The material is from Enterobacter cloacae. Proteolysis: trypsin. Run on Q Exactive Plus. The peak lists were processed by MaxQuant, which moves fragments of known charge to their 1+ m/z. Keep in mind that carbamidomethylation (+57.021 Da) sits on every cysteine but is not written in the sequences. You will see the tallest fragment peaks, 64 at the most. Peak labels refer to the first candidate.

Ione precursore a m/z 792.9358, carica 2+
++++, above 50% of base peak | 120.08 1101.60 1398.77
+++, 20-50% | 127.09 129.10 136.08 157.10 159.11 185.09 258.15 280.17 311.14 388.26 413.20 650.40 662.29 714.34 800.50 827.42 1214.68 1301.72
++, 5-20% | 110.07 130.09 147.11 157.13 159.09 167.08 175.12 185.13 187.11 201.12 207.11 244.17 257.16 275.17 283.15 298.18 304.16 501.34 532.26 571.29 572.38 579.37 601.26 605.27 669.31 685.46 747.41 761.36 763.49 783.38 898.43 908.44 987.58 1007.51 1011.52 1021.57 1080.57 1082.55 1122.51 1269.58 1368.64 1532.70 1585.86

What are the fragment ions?
* 129.10 = y1-H2O
* 130.09 = y1-NH3
* 147.11 = y1
* 159.09 = immonium W
* 159.11 = a2
* 187.11 = b2
* 257.16 = y2-H2O
* 258.15 = y2-NH3
* 275.17 = y2
* 280.17 = PSI-H2O internal
* 298.18 = PSI internal
* 388.26 = y3
* 413.20 = PSID internal
* 501.34 = y4
* 572.38 = y5
* 685.46 = y6
* 800.50 = y7
* 1101.60 = y9
* 1214.68 = y10
* 1301.72 = y11
* 1398.77 = y12

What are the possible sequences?
SVPSIDWDLALIQK
Match probability: 99%

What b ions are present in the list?
b2.

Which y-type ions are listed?
y1, y2, y3, y4, y5, y6, y7, y9, y10, y11 and y12.

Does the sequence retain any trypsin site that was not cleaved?
Zero missed sites.